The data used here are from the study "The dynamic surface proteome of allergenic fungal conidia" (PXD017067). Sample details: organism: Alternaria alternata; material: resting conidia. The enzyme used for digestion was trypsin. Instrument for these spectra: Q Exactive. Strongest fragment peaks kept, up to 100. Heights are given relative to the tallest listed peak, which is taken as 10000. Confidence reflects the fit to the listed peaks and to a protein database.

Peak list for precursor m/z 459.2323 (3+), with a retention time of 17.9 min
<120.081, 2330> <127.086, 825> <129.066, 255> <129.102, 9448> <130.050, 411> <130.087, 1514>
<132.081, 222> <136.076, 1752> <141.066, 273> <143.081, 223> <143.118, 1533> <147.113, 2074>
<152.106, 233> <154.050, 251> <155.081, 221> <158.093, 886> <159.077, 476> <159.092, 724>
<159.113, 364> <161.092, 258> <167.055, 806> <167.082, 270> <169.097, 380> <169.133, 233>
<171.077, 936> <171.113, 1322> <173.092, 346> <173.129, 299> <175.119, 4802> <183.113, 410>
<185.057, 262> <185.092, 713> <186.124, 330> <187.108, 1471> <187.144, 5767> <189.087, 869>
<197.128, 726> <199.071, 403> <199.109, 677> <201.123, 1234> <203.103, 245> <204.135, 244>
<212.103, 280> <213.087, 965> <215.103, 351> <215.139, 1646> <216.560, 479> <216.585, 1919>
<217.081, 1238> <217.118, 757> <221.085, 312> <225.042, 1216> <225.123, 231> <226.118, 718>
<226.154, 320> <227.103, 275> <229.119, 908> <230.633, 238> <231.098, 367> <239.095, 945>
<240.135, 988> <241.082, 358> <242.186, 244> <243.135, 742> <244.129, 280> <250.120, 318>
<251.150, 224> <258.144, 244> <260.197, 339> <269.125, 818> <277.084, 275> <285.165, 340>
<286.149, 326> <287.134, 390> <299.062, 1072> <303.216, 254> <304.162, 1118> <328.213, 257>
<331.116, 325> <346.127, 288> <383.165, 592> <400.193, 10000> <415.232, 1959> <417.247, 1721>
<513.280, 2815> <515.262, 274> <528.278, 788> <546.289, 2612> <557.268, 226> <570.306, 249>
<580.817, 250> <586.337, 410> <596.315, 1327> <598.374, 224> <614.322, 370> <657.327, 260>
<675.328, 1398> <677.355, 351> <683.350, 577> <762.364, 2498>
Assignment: RAGDLTSEELER (confidence 99%)
PTMs: none
Monoisotopic mass: 1374.6739 Da
Error: +0.8 ppm
Bonds covered: 9 of 11
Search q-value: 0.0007
Protein: 40S ribosomal protein S18 (AA0117_g1070, A0A177DXZ8)
Location: 57-68
Observed mass: 1374.675 Da
Residues the ladder does not order: R1-G3
Matched peaks: 158.093: y1-NH3; 175.119: y1; 285.165: b3; 286.149: y2-H2O; 287.134: y2-NH3; 304.162: y2; 346.127: int. SEE; 383.165: b4-NH3; 400.193: b4; 417.247: y3; 513.280: b5; 528.278: y4-H2O; 546.289: y4; 596.315: b6-H2O; 614.322: b6; 657.327: y5-H2O; 675.328: y5; 683.350: b7-H2O; 762.364: y6